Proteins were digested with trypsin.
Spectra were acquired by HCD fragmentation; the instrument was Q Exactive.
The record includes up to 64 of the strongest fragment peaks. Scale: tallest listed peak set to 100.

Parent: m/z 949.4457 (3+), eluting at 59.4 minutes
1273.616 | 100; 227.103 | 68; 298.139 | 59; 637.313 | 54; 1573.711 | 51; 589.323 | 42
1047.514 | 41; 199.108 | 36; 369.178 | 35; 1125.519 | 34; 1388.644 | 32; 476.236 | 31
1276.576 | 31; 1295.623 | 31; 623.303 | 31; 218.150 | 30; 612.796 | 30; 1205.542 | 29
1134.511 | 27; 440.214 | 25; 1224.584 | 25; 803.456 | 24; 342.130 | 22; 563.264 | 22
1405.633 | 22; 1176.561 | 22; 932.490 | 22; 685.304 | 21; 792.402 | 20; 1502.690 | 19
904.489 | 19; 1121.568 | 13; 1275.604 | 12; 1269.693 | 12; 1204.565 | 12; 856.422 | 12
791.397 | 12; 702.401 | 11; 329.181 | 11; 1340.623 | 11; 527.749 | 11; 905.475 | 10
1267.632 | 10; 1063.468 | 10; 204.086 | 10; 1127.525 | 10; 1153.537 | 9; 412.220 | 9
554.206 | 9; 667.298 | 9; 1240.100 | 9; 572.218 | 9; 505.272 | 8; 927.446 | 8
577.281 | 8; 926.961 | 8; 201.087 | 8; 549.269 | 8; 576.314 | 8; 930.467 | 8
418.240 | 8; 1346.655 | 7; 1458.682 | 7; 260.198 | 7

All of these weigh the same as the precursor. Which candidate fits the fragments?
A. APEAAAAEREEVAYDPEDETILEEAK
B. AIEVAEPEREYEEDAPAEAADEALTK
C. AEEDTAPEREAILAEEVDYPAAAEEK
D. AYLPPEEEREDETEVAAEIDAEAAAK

Result: A, APEAAAAEREEVAYDPEDETILEEAK.

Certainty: 0.99
Identified fragments:
mz,ion
199.108,internal PE-CO
201.087,internal EA
218.150,y2
227.103,internal PE
298.139,b3
329.181,y3-H2O
342.130,internal DPE
369.178,b4
412.220,a5
440.214,b5
476.236,y4
563.264,b11^2
572.218,internal PEDET
589.323,y5
612.796,b12^2
637.313,y11^2
685.304,internal PEDETI
702.401,y6
803.456,y7
932.490,y8
1047.514,y9
1125.519,b11
1176.561,y10
1224.584,b12
1267.632,a13
1273.616,y11
1295.623,b13
1388.644,y12
1458.682,b14
1573.711,b15